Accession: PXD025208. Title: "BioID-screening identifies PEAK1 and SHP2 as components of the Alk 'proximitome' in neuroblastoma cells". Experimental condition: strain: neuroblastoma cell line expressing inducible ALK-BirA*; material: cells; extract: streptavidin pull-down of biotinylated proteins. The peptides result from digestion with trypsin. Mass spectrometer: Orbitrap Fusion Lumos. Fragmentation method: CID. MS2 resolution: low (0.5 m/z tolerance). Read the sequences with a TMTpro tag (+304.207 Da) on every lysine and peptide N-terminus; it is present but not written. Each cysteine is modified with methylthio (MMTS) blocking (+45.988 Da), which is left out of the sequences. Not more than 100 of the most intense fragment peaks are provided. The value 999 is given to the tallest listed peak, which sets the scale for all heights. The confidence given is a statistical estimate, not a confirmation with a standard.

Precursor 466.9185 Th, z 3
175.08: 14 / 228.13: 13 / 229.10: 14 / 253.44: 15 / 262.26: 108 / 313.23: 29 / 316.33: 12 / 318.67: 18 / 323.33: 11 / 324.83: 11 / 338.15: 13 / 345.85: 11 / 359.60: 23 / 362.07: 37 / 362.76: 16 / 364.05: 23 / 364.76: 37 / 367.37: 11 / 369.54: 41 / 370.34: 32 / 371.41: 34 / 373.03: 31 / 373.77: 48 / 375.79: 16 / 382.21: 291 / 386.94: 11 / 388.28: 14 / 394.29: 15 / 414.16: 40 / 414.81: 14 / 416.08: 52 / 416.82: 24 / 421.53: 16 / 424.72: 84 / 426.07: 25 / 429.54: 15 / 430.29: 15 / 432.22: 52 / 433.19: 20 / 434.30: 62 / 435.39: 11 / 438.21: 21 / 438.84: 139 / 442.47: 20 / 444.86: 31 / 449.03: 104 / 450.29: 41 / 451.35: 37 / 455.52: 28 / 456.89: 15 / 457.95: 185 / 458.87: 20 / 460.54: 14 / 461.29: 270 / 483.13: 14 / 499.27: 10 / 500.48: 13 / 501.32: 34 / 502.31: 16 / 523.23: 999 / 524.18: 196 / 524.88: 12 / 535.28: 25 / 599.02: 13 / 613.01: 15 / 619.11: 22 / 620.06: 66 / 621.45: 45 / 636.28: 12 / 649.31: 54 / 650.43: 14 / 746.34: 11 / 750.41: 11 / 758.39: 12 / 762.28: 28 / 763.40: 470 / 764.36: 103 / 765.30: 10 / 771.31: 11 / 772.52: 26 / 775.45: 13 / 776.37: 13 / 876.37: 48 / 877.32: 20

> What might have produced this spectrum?
1. ETNNIPNHR (99%)

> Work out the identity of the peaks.
y4 523.23, b4 763.40, b4^2+ 382.21, parent-H2O^3+ 461.29, y4 M+1 524.18, b5^2+ 438.84, y4^2+ 262.26, b4 M+1 764.36, b1 434.30, b3 649.31, b5 876.37, b2 535.28, b5 M+1 877.32, b3 M+1 650.43, b1 M+1 435.39

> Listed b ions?
b1, b2, b3, b4 and b5.

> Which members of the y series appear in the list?
y4.

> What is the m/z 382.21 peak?
m/z 382.21 is assigned as b4^2+, that is, the first 4 residues (ETNN), charge 2+.

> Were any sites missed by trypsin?
None were missed.